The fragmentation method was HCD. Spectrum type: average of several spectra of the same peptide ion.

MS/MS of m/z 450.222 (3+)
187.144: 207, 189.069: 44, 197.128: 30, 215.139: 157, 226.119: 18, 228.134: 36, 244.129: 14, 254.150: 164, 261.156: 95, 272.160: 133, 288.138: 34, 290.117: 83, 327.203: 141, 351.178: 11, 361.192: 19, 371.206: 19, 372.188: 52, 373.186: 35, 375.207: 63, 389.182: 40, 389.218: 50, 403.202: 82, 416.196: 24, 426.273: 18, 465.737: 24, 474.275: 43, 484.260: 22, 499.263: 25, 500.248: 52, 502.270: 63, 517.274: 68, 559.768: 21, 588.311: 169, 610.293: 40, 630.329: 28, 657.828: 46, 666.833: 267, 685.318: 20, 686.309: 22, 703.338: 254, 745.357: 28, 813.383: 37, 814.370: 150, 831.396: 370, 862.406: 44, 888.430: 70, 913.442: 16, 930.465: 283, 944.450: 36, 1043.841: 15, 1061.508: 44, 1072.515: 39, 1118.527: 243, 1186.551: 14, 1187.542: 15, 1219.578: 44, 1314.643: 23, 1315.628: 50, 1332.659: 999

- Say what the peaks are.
  y2 (261.156), y3 (389.218), y4 (517.274), y5 (588.311), y6 (703.338), y7 (831.396), y8 (930.465), y8^2+ (465.737), b2 (215.139), b3 (272.160), y2-NH3 (244.129), y3-H2O (371.206), y3-NH3 (372.188), y4-H2O (499.263), y6-NH3 (686.309), y7-H2O (813.383), y8-NH3 (913.442), b2-H2O (197.128), b3-H2O (254.150), b8-H2O (814.370), a2 (187.144), VQ internal (228.134)

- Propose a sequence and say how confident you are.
  LTGM[Oxidation]VQDAQQNK
Confidence in the match: very high

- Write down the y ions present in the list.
  y2, y3, y4, y5, y6, y7 and y8.

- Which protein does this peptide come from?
  Glycerophosphodiester phosphodiesterase, periplasmic (glpQ, P09394), residues 296 to 307.

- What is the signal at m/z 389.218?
  The peak at m/z 389.218 is the ion y3, which here means the last 3 residues (QNK), charge 1+.